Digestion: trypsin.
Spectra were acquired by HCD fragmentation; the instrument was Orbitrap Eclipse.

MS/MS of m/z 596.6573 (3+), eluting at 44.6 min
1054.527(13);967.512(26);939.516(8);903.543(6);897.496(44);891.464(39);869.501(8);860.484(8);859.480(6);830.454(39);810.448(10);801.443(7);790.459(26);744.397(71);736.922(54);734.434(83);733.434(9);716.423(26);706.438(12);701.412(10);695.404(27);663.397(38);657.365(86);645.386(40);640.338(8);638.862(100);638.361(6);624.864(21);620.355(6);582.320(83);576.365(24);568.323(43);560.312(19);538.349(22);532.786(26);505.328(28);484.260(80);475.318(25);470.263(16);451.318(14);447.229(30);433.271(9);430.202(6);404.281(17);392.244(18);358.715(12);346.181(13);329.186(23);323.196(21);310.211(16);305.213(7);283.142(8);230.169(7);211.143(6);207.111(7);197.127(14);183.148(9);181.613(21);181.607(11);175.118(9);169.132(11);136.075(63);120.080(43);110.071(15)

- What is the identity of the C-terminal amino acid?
  R, arginine.

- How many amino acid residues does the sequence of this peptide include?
  It contains 14 residues.

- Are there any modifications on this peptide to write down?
  Yes, modified as follows: a TMTpro tag on the N-terminus.

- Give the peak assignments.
  - imm(F), 120.08
- imm(Y), 136.08
- y1, 175.12
- int. PL-CO, 183.15
- int. PL, 211.14
- intact tag, 305.21
- y6++, 329.19
- y3, 346.18
- b1, 392.24
- y4-NH3, 430.20
- y4, 447.23
- b2, 505.33
- y5, 560.31
- b3, 576.37
- y6-NH3, 640.34
- b4-H2O, 645.39
- y6, 657.37
- b4, 663.40
- a5, 706.44
- b5-H2O, 716.42
- b5, 734.43
- y7, 744.40
- a6, 869.50
- y8, 891.46
- b6, 897.50
- y9, 1054.53

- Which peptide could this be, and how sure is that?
  (+304.21)-SIASAYFSPLTGNR
Estimated probability: 0.99

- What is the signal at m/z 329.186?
  At m/z 329.186 the ion is y6++, which denotes the last 6 residues (PLTGNR), charge 2+.

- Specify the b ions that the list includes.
  b1, b2, b3, b4, b5 and b6.

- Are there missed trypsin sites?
  Zero missed sites.